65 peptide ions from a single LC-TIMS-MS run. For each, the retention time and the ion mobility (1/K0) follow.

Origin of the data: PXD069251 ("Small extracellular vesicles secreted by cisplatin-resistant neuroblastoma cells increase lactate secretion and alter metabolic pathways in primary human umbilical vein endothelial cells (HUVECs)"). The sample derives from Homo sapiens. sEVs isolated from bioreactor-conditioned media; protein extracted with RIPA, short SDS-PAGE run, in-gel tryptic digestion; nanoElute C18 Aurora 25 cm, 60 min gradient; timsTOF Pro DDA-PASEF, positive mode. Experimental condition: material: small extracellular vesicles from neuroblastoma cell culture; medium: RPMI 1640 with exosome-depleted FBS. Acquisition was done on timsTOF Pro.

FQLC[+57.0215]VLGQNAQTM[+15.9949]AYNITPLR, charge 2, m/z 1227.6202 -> 1/K0 1.273, RT 46.1 min
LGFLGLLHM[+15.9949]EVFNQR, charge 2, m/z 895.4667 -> 1/K0 1.155, RT 47.6 min
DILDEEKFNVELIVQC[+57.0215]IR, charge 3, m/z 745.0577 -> 1/K0 0.976, RT 55.7 min
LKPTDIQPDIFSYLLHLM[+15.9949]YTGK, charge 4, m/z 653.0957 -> 1/K0 0.892, RT 54.9 min
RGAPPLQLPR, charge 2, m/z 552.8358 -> 1/K0 0.868, RT 20.2 min
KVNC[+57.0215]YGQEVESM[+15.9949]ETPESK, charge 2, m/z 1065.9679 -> 1/K0 1.142, RT 14.4 min
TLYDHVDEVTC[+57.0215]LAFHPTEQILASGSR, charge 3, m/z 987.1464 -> 1/K0 1.023, RT 44.2 min
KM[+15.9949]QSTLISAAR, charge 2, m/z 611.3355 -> 1/K0 0.912, RT 11.8 min
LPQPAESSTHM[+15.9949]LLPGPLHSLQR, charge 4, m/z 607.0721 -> 1/K0 0.896, RT 31.1 min
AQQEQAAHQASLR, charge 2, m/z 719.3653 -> 1/K0 1.038, RT 9.4 min
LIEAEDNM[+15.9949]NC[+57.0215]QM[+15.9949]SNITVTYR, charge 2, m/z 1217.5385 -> 1/K0 1.217, RT 26.7 min
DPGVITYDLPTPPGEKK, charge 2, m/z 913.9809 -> 1/K0 1.138, RT 32.4 min
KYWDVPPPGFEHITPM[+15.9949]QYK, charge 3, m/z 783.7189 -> 1/K0 1.026, RT 33.1 min
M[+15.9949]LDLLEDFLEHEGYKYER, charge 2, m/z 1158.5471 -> 1/K0 1.271, RT 48.0 min
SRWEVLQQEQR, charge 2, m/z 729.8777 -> 1/K0 0.968, RT 19.5 min
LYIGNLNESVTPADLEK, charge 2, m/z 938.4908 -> 1/K0 1.150, RT 39.8 min
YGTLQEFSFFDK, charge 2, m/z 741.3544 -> 1/K0 1.003, RT 45.0 min
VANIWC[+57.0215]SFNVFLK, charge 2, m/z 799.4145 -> 1/K0 1.040, RT 55.9 min
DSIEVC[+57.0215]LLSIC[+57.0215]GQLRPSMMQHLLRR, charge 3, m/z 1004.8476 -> 1/K0 1.015, RT 53.6 min
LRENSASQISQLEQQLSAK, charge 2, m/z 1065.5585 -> 1/K0 1.198, RT 32.1 min
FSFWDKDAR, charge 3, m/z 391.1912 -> 1/K0 0.726, RT 26.6 min
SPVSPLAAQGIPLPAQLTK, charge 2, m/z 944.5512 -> 1/K0 1.158, RT 44.7 min
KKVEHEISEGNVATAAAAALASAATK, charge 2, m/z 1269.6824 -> 1/K0 1.286, RT 33.3 min
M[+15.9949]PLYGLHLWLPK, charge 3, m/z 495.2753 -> 1/K0 0.851, RT 42.6 min
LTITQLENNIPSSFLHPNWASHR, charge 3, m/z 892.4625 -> 1/K0 1.004, RT 47.2 min
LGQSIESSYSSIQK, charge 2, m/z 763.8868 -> 1/K0 1.012, RT 23.5 min
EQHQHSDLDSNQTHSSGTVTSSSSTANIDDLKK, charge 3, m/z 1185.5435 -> 1/K0 1.058, RT 14.8 min
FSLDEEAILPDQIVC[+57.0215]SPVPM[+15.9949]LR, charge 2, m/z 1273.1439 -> 1/K0 1.287, RT 53.1 min
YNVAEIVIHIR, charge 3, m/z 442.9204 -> 1/K0 0.780, RT 37.5 min
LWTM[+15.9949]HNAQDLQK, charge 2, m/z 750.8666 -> 1/K0 1.016, RT 15.6 min
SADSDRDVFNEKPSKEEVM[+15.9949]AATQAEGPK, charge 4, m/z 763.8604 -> 1/K0 0.971, RT 21.0 min
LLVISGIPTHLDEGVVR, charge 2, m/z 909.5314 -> 1/K0 1.182, RT 42.1 min
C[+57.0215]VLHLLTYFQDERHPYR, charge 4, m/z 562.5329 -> 1/K0 0.814, RT 34.5 min
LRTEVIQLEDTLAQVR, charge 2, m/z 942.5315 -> 1/K0 1.127, RT 40.6 min
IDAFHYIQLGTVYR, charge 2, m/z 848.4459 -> 1/K0 1.097, RT 41.4 min
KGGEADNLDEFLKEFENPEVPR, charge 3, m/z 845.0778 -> 1/K0 1.042, RT 46.4 min
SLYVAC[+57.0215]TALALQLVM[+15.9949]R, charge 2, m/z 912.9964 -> 1/K0 1.212, RT 49.1 min
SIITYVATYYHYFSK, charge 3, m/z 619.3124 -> 1/K0 0.887, RT 50.6 min
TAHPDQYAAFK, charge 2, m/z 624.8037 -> 1/K0 0.913, RT 14.6 min
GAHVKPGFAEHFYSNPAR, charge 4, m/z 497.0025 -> 1/K0 0.844, RT 17.3 min
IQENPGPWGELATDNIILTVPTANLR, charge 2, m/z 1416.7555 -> 1/K0 1.380, RT 55.8 min
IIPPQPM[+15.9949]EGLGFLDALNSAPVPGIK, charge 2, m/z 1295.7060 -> 1/K0 1.322, RT 55.3 min
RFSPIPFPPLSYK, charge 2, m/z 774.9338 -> 1/K0 1.015, RT 41.8 min
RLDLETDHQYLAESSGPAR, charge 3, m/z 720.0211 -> 1/K0 0.896, RT 23.4 min
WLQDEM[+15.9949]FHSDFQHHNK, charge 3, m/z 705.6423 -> 1/K0 0.888, RT 20.1 min
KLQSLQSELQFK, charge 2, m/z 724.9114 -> 1/K0 1.036, RT 27.9 min
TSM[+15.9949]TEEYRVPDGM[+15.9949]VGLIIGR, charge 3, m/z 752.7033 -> 1/K0 0.880, RT 34.7 min
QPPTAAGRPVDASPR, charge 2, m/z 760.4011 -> 1/K0 1.029, RT 11.1 min
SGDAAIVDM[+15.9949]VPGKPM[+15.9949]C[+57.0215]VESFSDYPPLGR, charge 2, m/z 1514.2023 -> 1/K0 1.342, RT 38.3 min
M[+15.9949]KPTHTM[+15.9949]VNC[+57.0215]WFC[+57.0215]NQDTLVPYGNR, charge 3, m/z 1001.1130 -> 1/K0 0.999, RT 32.3 min
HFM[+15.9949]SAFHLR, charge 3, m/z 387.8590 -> 1/K0 0.735, RT 16.5 min
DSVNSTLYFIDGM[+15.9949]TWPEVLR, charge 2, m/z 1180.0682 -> 1/K0 1.227, RT 55.9 min
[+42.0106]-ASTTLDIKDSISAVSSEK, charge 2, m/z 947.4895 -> 1/K0 1.187, RT 33.5 min
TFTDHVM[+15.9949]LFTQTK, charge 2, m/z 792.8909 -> 1/K0 1.048, RT 29.5 min
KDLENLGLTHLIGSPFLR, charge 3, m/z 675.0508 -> 1/K0 0.911, RT 44.3 min
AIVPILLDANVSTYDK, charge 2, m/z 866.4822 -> 1/K0 1.101, RT 47.2 min
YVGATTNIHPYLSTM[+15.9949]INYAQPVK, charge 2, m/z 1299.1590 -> 1/K0 1.275, RT 34.2 min
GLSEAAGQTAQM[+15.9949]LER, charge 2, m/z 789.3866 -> 1/K0 1.014, RT 25.0 min
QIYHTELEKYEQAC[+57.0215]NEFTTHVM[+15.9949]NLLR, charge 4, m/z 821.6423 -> 1/K0 0.991, RT 44.1 min
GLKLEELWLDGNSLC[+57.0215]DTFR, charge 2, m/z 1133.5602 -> 1/K0 1.243, RT 50.1 min
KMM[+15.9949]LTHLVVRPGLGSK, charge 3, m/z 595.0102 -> 1/K0 0.851, RT 21.0 min
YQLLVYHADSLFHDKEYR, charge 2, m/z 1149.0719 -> 1/K0 1.251, RT 33.1 min
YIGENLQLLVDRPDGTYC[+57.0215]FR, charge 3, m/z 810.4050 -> 1/K0 0.965, RT 43.4 min
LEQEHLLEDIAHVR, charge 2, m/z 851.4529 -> 1/K0 1.130, RT 32.2 min
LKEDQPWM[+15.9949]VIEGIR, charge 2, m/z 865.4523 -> 1/K0 1.080, RT 37.4 min